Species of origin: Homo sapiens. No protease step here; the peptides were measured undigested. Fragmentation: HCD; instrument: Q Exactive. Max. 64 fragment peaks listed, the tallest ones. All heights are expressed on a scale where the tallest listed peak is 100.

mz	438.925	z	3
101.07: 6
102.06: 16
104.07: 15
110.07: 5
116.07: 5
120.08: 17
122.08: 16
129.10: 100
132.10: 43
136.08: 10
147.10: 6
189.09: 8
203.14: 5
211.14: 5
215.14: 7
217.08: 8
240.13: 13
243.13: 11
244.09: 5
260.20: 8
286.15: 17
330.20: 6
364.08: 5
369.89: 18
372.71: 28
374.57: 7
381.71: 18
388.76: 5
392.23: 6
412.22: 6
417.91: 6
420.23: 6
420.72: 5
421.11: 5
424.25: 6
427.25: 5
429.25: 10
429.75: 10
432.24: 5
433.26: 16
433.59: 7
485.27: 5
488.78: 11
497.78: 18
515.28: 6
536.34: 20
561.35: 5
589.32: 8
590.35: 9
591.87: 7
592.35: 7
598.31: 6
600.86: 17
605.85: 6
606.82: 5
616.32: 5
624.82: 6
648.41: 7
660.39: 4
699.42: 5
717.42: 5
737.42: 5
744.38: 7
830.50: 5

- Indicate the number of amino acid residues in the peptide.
  11 residues.

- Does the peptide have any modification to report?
  No.

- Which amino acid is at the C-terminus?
  L/I, that is, leucine or isoleucine.

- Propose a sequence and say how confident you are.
  NEKLLKEKEAL (prob. 0.99)

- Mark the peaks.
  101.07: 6 none
102.06: 16 imm E
104.07: 15 none
110.07: 5 none
116.07: 5 none
120.08: 17 none
122.08: 16 none
129.10: 100 none
132.10: 43 y1+
136.08: 10 none
147.10: 6 none
189.09: 8 none
203.14: 5 y2+
211.14: 5 none
215.14: 7 none
217.08: 8 none
240.13: 13 none
243.13: 11 none
244.09: 5 b2+
260.20: 8 none
286.15: 17 y5-H2O++
330.20: 6 none
364.08: 5 none
369.89: 18 none
372.71: 28 none
374.57: 7 none
381.71: 18 none
388.76: 5 none
392.23: 6 none
412.22: 6 none
417.91: 6 none
420.23: 6 none
420.72: 5 none
421.11: 5 none
424.25: 6 none
427.25: 5 none
429.25: 10 none
429.75: 10 none
432.24: 5 none
433.26: 16 none
433.59: 7 none
485.27: 5 b4+
488.78: 11 none
497.78: 18 none
515.28: 6 int(KEKE)
536.34: 20 y9++
561.35: 5 none
589.32: 8 y5+
590.35: 9 none
591.87: 7 y10-H2O++
592.35: 7 none
598.31: 6 none
600.86: 17 y10++
605.85: 6 none
606.82: 5 none
616.32: 5 none
624.82: 6 none
648.41: 7 none
660.39: 4 none
699.42: 5 none
717.42: 5 y6+
737.42: 5 none
744.38: 7 none
830.50: 5 y7+

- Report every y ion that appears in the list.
  y1, y2, y5, y6, y7, y9 and y10.